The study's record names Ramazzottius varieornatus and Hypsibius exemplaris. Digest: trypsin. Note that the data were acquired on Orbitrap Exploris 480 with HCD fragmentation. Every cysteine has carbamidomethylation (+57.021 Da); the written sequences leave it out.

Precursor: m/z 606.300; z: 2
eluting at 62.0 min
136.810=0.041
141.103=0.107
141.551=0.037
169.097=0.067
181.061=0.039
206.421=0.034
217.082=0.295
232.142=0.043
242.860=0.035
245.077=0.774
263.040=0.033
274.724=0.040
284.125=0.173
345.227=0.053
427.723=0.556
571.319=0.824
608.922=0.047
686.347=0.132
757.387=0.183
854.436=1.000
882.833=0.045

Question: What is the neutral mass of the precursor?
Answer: 1210.585 Da [(m/z − 1.00728) × 2].

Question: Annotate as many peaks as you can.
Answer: 141.103 (int. PA-CO); 169.097 (int. PA); 217.082 (a2+); 232.142 (y2+); 245.077 (b2+); 284.125 (int. PAD); 345.227 (y3+); 427.723 (y8++); 571.319 (y5+); 686.347 (y6+); 757.387 (y7+); 854.436 (y8+)

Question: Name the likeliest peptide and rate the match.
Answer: DEIPADPEIGR
Confidence: 99%

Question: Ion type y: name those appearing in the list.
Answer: y2, y3, y5, y6, y7 and y8.

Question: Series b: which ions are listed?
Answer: b2.

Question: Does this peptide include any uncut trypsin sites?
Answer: Missed sites: 0.

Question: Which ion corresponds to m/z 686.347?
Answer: The signal at m/z 686.347 corresponds to y6+, namely the last 6 residues (DPEIGR), charge 1+.